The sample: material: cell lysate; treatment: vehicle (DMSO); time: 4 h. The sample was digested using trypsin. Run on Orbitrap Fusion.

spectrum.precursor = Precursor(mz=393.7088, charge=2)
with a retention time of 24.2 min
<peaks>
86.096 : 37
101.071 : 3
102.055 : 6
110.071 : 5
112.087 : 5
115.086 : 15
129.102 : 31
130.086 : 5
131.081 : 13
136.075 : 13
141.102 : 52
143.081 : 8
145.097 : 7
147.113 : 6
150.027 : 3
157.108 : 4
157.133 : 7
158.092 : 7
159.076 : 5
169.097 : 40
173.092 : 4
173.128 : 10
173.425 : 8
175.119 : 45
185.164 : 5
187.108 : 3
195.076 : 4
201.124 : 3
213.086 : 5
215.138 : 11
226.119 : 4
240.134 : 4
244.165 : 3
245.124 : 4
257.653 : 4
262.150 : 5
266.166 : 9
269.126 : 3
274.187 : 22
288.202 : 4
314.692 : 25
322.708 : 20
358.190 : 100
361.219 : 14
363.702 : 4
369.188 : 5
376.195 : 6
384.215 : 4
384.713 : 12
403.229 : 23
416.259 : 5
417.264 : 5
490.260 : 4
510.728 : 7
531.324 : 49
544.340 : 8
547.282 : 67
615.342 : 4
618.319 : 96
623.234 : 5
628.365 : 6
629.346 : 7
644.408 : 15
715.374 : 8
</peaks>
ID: APAGEVSR
Estimated confidence: 99%
Molecular formula: C32H55N11O12; Theoretical neutral mass: 785.4032 Da; Mass error: -0.2 ppm; Bond coverage: 7 of 7; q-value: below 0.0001; Organism: Enterocloster hominis; Observed mass: 785.403 Da; Order taken from the database: none
Assigned peaks:
- y1, 175.119
- y2, 262.150
- y3, 361.219
- y4, 490.260
- y5, 547.282
- y6, 618.319
- y7, 715.374
- y7²⁺, 358.190
- b2, 169.097
- b3, 240.134
- y1-H2O, 157.108
- y1-NH3, 158.092
- y2-NH3, 245.124
- a2, 141.102
- internal VS, 187.108
- internal PAG, 226.119
- imm(E), 102.055
- imm(R-NH3), 112.087